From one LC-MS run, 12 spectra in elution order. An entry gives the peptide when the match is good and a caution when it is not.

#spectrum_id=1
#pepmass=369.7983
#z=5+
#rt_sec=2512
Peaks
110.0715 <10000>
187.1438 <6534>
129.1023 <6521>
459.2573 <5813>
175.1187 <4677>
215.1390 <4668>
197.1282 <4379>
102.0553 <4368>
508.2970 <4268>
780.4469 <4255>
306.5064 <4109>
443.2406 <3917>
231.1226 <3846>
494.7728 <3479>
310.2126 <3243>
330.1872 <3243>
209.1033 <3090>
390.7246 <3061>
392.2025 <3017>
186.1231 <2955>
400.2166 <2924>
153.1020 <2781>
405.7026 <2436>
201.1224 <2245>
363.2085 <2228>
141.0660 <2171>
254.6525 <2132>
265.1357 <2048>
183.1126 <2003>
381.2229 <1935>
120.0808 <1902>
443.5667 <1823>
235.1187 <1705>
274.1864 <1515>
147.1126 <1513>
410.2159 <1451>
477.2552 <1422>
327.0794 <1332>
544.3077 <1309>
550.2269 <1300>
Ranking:
  LTLN(deam)GEEVAHGSKHPVR (probable, 90%)
Error: +0.6 ppm
Backbone bonds with an ion: 9 of 16
Protein: Uncharacterized protein (HCBAA847_0965, A0AAI8QGZ6)
Matched peaks: 102.0553 = imm(E), 110.0715 = imm(H), 175.1187 = y1, 186.1231 = y3++, 187.1438 = a2, 197.1282 = b2-H2O, 209.1033 = AH internal, 215.1390 = b2, 235.1187 = HP internal, 254.6525 = y4++, 274.1864 = y2, 306.5064 = y8+++, 310.2126 = b3-H2O, 330.1872 = y9+++, 363.2085 = y10+++, 390.7246 = y7++, 410.2159 = HGSK internal, 459.2573 = y8++, 494.7728 = y9++, 508.2970 = y4, 544.3077 = y10++, 780.4469 = y7

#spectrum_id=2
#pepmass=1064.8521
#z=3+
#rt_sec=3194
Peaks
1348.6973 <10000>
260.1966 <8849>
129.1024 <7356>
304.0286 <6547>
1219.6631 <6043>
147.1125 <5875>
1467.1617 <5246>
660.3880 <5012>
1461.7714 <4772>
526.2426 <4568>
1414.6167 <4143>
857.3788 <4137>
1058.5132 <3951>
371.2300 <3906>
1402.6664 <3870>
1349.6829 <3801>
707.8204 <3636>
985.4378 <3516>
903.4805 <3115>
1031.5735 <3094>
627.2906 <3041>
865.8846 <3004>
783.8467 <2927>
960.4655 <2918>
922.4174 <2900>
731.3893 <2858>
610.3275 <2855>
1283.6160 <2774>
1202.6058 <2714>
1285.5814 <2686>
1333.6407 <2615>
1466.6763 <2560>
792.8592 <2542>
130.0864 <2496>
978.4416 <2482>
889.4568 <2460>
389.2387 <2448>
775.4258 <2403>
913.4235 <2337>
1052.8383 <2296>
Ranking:
  MKEHTTQENSVESTQIESTKQDSALEIK via the M+1 peak (secure, 99%)
Backbone bonds with an ion: 15 of 27
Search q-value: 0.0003
Protein: Phosphatidate cytidylyltransferase (cdsA, A0AAI8MPL8)
Matched peaks: 129.1024 = y1-H2O, 130.0864 = y1-NH3, 147.1125 = y1, 260.1966 = y2, 371.2300 = y3-H2O, 389.2387 = y3, 526.2426 = b4, 610.3275 = y11++, 627.2906 = b5, 660.3880 = y6, 707.8204 = b12++, 731.3893 = y13++, 775.4258 = y7, 792.8592 = b14-H2O++, 857.3788 = b15-NH3++, 865.8846 = b15++, 889.4568 = y16++, 903.4805 = y8, 913.4235 = b16-H2O++, 922.4174 = b16++, 978.4416 = b17-NH3++, 985.4378 = b8, 1031.5735 = y9, 1058.5132 = prec-H2O+++, 1202.6058 = y11-NH3, 1219.6631 = y11, 1285.5814 = b11, 1333.6407 = y24++, 1348.6973 = y12, 1414.6167 = b12, 1461.7714 = y13, 1466.6763 = b26++

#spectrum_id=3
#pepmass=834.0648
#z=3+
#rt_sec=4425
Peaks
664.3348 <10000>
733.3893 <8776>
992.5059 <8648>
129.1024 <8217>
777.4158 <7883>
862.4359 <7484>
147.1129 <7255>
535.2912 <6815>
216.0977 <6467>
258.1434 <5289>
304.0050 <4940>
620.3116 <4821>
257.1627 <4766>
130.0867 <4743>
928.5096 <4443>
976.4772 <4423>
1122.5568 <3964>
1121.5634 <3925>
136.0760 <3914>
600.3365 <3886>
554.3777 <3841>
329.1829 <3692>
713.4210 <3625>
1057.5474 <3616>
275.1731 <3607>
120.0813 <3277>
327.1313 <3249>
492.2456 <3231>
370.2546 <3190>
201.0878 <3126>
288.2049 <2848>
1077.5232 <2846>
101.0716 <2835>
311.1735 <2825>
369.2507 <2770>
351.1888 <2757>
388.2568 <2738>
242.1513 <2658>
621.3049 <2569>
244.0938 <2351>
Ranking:
  KAEYQIENTGN(deam)GAESQLEM(ox)IQK via the M+2 peak (probable, 90%)
Backbone bonds with an ion: 15 of 21
Protein: N-acetylneuraminate synthase (neuB, A0AAI8MNA6)
Matched peaks: 101.0716 = imm(Q), 129.1024 = y1-H2O, 130.0867 = y1-NH3, 136.0760 = imm(Y), 147.1129 = y1, 201.0878 = AE internal, 216.0977 = NT internal, 242.1513 = QI internal, 244.0938 = EN internal, 257.1627 = y2-H2O, 258.1434 = y2-NH3, 275.1731 = y2, 311.1735 = b3-H2O, 329.1829 = b3, 388.2568 = y3, 492.2456 = b4, 535.2912 = y4, 600.3365 = y5-CH4SO, 620.3116 = b5, 664.3348 = y5, 713.4210 = y6-CH4SO, 733.3893 = b6, 777.4158 = y6, 862.4359 = b7, 928.5096 = y8-CH4SO, 976.4772 = b8, 992.5059 = y8, 1057.5474 = y9-CH4SO, 1077.5232 = b9, 1121.5634 = y9, 1122.5568 = y9 13C

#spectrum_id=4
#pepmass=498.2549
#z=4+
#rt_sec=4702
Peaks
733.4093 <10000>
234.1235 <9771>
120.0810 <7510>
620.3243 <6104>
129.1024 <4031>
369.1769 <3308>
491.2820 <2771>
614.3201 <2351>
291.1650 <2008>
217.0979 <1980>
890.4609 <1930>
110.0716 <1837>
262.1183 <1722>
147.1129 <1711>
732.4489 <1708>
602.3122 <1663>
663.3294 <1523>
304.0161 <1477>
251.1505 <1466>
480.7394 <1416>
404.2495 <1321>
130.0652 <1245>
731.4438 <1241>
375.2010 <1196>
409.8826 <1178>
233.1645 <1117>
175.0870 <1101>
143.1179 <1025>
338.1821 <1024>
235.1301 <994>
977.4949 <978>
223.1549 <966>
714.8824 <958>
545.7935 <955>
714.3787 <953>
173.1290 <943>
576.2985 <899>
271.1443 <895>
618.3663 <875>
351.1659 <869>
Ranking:
  EN(deam)GIFSIHLADKSTEQAK via the M+1 peak (probable, 90%)
Backbone bonds with an ion: 7 of 17
Protein: Thioredoxin reductase (trxB_1, A0AAI8MK11)
Matched peaks: 110.0716 = imm(H), 120.0810 = imm(F), 129.1024 = y1-H2O, 147.1129 = y1, 338.1821 = SIH internal, 409.8826 = y11+++, 480.7394 = y9-NH3++, 545.7935 = y10++, 576.2985 = y5, 614.3201 = y11++, 663.3294 = y6, 714.3787 = y13++, 714.8824 = y13++ 13C, 977.4949 = y9

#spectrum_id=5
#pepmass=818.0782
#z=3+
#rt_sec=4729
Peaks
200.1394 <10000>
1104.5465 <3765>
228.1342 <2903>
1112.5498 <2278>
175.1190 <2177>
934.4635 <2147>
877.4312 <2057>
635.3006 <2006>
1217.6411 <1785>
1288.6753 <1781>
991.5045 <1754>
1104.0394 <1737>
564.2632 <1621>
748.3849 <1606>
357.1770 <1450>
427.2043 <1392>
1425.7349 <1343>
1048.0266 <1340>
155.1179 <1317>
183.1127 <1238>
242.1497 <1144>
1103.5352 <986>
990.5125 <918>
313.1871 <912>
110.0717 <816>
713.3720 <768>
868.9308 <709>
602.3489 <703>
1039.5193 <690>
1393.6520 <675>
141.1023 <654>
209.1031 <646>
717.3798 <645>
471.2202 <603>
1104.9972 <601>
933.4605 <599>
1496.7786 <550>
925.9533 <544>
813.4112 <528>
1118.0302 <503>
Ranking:
  NIENLNQEAHAINLEIAHHDR via the M+1 peak (secure, 99%)
Backbone bonds with an ion: 17 of 20
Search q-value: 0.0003
Protein: Zinc ribbon domain protein (HCBAA847_0271, A0AAI8ML17)
Matched peaks: 110.0717 = imm(H), 175.1190 = y1, 200.1394 = a2, 209.1031 = AH internal, 228.1342 = b2, 357.1770 = b3, 427.2043 = y3, 471.2202 = b4, 564.2632 = y4, 635.3006 = y5, 713.3720 = y12++, 748.3849 = y6, 813.4112 = y14++, 868.9308 = y15-NH3++, 877.4312 = y7, 925.9533 = y16-NH3++, 934.4635 = y16++, 990.5125 = y8, 1039.5193 = y18-NH3++, 1048.0266 = y18++, 1103.5352 = y19-H2O++, 1104.0394 = y19-NH3++, 1104.5465 = y9, 1112.5498 = y19++, 1217.6411 = y10, 1288.6753 = y11, 1425.7349 = y12, 1496.7786 = y13

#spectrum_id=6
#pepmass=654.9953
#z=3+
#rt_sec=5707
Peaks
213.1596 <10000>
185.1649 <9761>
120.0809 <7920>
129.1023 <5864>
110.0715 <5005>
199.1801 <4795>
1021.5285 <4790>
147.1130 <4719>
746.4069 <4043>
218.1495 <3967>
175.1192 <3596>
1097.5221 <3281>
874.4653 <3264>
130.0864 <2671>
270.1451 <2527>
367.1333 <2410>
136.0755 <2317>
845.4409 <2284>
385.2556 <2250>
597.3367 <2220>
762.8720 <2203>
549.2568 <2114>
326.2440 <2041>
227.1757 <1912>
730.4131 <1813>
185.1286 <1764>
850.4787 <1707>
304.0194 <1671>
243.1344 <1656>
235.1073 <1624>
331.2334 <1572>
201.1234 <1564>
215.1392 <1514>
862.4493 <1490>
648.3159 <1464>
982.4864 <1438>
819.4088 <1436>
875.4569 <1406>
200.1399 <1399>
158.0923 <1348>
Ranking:
  DGGHIFNLGHGM(ox)LPDLPR via the M+1 peak (uncertain, 55%)
Matched peaks: 110.0715 = imm(H), 120.0809 = imm(F), 158.0923 = y1-NH3, 175.1192 = y1, 367.1333 = b4, 385.2556 = y3, 597.3367 = y5, 850.4787 = y8-CH4SO

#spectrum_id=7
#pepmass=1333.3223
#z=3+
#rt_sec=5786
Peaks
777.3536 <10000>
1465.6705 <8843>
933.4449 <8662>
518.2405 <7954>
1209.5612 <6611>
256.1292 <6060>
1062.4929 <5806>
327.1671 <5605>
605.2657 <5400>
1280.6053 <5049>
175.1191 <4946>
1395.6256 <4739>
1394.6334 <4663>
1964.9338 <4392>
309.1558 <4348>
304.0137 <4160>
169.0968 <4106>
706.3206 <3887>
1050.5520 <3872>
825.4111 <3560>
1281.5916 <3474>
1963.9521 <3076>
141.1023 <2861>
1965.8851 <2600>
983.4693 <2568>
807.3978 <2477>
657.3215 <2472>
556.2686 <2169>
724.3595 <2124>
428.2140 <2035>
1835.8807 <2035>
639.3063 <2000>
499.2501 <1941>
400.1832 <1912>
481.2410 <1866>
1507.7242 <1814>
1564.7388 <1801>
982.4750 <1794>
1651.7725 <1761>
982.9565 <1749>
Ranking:
  SAPAPTQTQTPKPQPTQTATPTN(deam)SVANAFEGVATSPMDR via the M+1 peak (uncertain, 55%)
  SAPAPTQTQTPKPQPTQTATPTNSVANAFEGVATSPMDR via the M+2 peak (outside chance, 25%)
Matched peaks for the leading candidate: 141.1023 = AP-CO internal, 169.0968 = AP internal, 175.1191 = y1, 256.1292 = b3, 309.1558 = b4-H2O, 327.1671 = b4, 428.2140 = PTQT internal, 499.2501 = PTQTA internal, 518.2405 = y4, 556.2686 = PTQTQ internal, 605.2657 = y5, 657.3215 = PTQTQT internal, 706.3206 = y6, 777.3536 = y7, 933.4449 = y9, 982.9565 = y19++, 983.4693 = b10, 1062.4929 = y10, 1209.5612 = y11, 1280.6053 = y12, 1394.6334 = y13, 1395.6256 = y13 13C, 1465.6705 = y14, 1507.7242 = y29++, 1564.7388 = y15, 1651.7725 = y16, 1835.8807 = y35++, 1964.9338 = y19

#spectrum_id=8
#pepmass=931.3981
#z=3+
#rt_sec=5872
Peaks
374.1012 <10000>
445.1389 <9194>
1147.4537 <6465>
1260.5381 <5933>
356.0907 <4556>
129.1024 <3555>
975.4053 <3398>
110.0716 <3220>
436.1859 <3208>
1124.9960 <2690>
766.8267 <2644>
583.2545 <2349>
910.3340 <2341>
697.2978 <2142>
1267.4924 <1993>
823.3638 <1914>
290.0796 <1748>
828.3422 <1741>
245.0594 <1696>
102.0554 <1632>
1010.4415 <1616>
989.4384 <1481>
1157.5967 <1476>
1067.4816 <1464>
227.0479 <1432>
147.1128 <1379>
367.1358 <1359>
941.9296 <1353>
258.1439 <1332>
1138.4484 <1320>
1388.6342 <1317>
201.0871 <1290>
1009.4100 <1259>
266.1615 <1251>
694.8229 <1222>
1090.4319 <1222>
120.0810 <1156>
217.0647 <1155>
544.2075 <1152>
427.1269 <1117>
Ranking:
  C(pyrocam)TEAVDNHVEEHKLGDFMNFC(cam)EK (favoured, 75%)
Matched peaks: 102.0554 = imm(E), 110.0716 = imm(H), 120.0810 = imm(F), 129.1024 = y1-H2O, 147.1128 = y1, 201.0871 = EA internal, 217.0647 = a2, 227.0479 = b2-H2O, 245.0594 = b2, 258.1439 = y2-H2O, 266.1615 = HK internal, 290.0796 = C(cam)E internal, 356.0907 = b3-H2O, 367.1358 = DNH internal, 374.1012 = b3, 427.1269 = b4-H2O, 436.1859 = y3, 445.1389 = b4, 544.2075 = b5, 583.2545 = y4, 694.8229 = y11++, 697.2978 = y5, 766.8267 = b13++, 823.3638 = b14++, 828.3422 = y6, 910.3340 = b8, 941.9296 = y15++, 975.4053 = y7, 1009.4100 = b9, 1067.4816 = y17++, 1090.4319 = y8, 1124.9960 = y18++, 1138.4484 = b10, 1147.4537 = y9, 1260.5381 = y10, 1267.4924 = b11, 1388.6342 = y11

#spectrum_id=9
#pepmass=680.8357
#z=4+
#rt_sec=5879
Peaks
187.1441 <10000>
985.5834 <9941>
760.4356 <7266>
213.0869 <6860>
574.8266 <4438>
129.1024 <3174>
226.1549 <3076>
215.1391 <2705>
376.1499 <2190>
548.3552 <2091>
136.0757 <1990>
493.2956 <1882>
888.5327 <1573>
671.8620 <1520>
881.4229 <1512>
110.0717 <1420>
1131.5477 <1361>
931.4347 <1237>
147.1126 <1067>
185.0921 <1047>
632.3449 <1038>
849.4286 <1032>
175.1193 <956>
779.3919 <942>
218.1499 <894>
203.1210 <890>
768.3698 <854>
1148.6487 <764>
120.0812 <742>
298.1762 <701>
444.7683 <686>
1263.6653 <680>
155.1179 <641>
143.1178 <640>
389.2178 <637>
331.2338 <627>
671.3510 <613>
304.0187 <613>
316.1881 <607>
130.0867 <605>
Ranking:
  TLTIEDN(deam)GIGM(ox)SESDMKEHLGIIAK via the M+1 peak (probable, 90%)
Backbone bonds with an ion: 8 of 24
Protein: Chaperone protein HtpG (htpG, A0AAI8MM16)
Matched peaks: 110.0717 = imm(H), 129.1024 = y1-H2O, 130.0867 = y1-NH3, 147.1126 = y1, 187.1441 = a2, 215.1391 = b2, 218.1499 = y2, 298.1762 = b3-H2O, 316.1881 = b3, 331.2338 = y3, 671.3510 = y12++, 779.3919 = y14++, 849.4286 = y16-CH4SO++, 881.4229 = y16++

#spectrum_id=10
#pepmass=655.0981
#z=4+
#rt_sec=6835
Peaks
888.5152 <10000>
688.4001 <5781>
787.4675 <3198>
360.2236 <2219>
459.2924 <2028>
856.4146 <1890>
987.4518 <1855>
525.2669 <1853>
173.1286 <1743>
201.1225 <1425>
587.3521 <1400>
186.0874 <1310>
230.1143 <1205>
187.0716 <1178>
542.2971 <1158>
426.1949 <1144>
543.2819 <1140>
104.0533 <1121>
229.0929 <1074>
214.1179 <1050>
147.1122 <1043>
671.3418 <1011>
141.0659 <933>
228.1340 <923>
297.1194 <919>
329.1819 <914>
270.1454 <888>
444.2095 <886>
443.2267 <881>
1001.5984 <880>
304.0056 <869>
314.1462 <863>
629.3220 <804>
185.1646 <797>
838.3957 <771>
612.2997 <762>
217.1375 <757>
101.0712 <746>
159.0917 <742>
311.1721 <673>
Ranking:
  ADLGSVQGQMISTVNNITVTQVNVK via the M+1 peak (secure, 98%)
Backbone bonds with an ion: 14 of 24
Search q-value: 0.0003
Protein: Flagellin (flaA_1, A0AAI8MLL7)
Matched peaks: 101.0712 = imm(Q), 104.0533 = imm(M), 147.1122 = y1, 173.1286 = IS-CO internal, 186.0874 = QG internal, 187.0716 = b2, 201.1225 = IS internal, 214.1179 = VN internal, 228.1340 = VQ internal, 229.0929 = NN internal, 230.1143 = TQ internal, 311.1721 = NIT-H2O internal, 314.1462 = QGQ internal, 329.1819 = NIT internal, 360.2236 = y3, 426.1949 = b5-H2O, 443.2267 = NNIT internal, 444.2095 = b5, 459.2924 = y4, 525.2669 = b6-H2O, 543.2819 = b6, 587.3521 = y5, 671.3418 = b7, 688.4001 = y6, 787.4675 = y7, 856.4146 = b9, 888.5152 = y8, 987.4518 = b10, 1001.5984 = y9

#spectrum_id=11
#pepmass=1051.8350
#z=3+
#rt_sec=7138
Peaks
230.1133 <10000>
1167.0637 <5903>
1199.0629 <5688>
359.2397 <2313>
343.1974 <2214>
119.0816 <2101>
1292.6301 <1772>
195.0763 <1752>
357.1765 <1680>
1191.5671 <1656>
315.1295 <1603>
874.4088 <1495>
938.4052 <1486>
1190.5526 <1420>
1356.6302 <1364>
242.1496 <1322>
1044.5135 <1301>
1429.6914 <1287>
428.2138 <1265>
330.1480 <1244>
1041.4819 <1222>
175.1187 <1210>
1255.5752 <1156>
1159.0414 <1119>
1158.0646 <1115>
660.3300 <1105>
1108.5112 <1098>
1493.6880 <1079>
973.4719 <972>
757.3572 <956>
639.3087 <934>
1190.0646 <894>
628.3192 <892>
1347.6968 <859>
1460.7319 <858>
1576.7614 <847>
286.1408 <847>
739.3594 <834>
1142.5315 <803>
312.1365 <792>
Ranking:
  TQLQDAVPMTLGQEFHTFAVMM(ox)GEDIAR via the M+1 peak (uncertain, 50%)
  TQLQDAVPMTLGQEFHTFAVM(ox)MGEDIAR via the M+1 peak (uncertain, 40%)
Protein: Aspartate ammonia-lyase (aspA, A0AAI8QH55)
Matched peaks for the leading candidate: 175.1187 = y1, 230.1133 = b2, 242.1496 = QL internal, 286.1408 = DAV internal, 312.1365 = PMT-H2O internal, 315.1295 = QDA internal, 330.1480 = PMT internal, 343.1974 = b3, 357.1765 = LQD internal, 359.2397 = y3, 428.2138 = LQDA internal, 639.3087 = b6-H2O, 660.3300 = y6, 739.3594 = b7-NH3, 874.4088 = y8-CH4SO, 938.4052 = y8, 973.4719 = y9-CH4SO, 1044.5135 = y10-CH4SO, 1108.5112 = y10, 1199.0629 = y21++, 1255.5752 = y11, 1292.6301 = y12-CH4SO, 1356.6302 = y12, 1429.6914 = y13-CH4SO, 1493.6880 = y13, 1576.7614 = y14-CH4SO

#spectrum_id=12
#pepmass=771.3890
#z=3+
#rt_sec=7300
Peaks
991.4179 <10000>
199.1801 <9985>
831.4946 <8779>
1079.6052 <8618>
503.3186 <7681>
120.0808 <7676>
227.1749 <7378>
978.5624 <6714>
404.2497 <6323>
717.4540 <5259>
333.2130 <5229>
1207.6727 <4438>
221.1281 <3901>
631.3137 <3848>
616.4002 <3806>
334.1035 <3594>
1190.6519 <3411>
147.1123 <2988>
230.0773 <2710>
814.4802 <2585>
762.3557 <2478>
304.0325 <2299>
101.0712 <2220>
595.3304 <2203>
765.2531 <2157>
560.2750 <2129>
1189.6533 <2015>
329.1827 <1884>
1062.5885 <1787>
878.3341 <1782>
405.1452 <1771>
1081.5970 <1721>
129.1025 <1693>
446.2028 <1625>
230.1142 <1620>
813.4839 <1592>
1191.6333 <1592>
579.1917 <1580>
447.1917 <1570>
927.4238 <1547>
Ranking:
  ILADM(ox)AMN(deam)DIQTFNTIVASVK (uncertain, 60%)
  ILADM(ox)AMNDIQTFNTIVASVK via the M+1 peak (outside chance, 25%)
Protein: Large ribosomal subunit protein bL20 (rplT, A0AAI8MNN0)
Matched peaks for the leading candidate: 101.0712 = imm(Q), 120.0808 = imm(F), 129.1025 = y1-H2O, 147.1123 = y1, 199.1801 = a2, 227.1749 = b2, 230.1142 = QT internal, 329.1827 = NTI internal, 333.2130 = y3, 404.2497 = y4, 405.1452 = ADM(ox)A internal, 447.1917 = LADM(ox) internal, 503.3186 = y5, 560.2750 = b5, 595.3304 = y11-H2O++, 616.4002 = y6, 631.3137 = b6, 717.4540 = y7, 762.3557 = b7, 813.4839 = y8-H2O, 814.4802 = y8-NH3, 831.4946 = y8, 978.5624 = y9, 1062.5885 = y10-NH3, 1079.6052 = y10, 1189.6533 = y11-H2O, 1190.6519 = y11-NH3, 1207.6727 = y11

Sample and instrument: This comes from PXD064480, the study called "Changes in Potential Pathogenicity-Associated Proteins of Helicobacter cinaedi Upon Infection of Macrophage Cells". Species sampled: Helicobacter cinaedi CCUG 18818 = ATCC BAA-847. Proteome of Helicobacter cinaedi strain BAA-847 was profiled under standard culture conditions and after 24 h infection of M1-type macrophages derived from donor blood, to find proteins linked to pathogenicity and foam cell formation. The sample: strain: ATCC BAA-847. The digesting enzyme was trypsin. MS used: Q Exactive HF.